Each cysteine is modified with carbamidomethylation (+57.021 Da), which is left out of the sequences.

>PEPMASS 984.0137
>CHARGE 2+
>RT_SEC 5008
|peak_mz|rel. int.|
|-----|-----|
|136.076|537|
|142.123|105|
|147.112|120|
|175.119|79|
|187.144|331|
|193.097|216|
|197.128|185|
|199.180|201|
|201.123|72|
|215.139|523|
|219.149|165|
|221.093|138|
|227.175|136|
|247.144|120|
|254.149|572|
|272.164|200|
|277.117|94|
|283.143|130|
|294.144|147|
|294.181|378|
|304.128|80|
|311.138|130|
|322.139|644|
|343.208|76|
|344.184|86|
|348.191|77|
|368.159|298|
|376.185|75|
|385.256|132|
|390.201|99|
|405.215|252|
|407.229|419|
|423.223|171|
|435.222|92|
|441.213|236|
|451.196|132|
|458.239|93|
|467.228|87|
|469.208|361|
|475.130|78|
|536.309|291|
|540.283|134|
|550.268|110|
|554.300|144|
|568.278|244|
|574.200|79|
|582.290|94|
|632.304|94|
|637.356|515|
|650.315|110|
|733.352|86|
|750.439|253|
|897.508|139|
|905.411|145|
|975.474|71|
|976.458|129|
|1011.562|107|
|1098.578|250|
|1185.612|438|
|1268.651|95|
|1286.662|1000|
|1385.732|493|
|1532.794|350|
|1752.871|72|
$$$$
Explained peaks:
| m/z | ion |
|---|---|
| 136.08 | imm. Y |
| 147.11 | y1 |
| 187.14 | a2 |
| 193.10 | internal GY-CO |
| 197.13 | b2-H2O |
| 201.12 | internal VT |
| 215.14 | b2 |
| 219.15 | internal FV-CO |
| 221.09 | internal GY |
| 247.14 | internal FV |
| 254.15 | b3-H2O |
| 272.16 | b3 |
| 277.12 | internal EF |
| 283.14 | internal YF-CO |
| 294.18 | y2 |
| 304.13 | internal TGY-H2O |
| 311.14 | internal YF |
| 322.14 | internal TGY |
| 344.18 | internal TLE |
| 348.19 | internal FVT |
| 368.16 | internal GYF |
| 390.20 | internal LEF |
| 405.22 | y3-H2O |
| 407.23 | a4 |
| 423.22 | y3 |
| 435.22 | b4 |
| 467.23 | internal GYFV |
| 469.21 | internal TGYF |
| 536.31 | y4 |
| 554.30 | a5 |
| 582.29 | b5 |
| 637.36 | y5 |
| 750.44 | y6 |
| 897.51 | y7 |
| 1011.56 | y8 |
| 1098.58 | y9 |
| 1185.61 | y10 |
| 1268.65 | y11-H2O |
| 1286.66 | y11 |
| 1385.73 | y12 |
| 1532.79 | y13 |
| 1752.87 | y15 |
Best candidate: ITGYFVTSSNFLTLEFK - near certain
Modified residues: none; Molecular formula: C94H139N19O27; Error: +2.1 ppm; Explained intensity: 80%; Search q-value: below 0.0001; From protein: Uncharacterized protein (DPMN_171593, A0A9D4E1G3); Position in protein: 166-182; Observed mass: 1966.013 Da

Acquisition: Material from Dreissena polymorpha was analysed. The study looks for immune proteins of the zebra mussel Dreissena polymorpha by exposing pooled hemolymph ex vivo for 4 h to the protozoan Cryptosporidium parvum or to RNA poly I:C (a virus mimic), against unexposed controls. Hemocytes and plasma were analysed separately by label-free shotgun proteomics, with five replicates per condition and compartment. Proteolysis: trypsin. Instrument used: Q Exactive HF.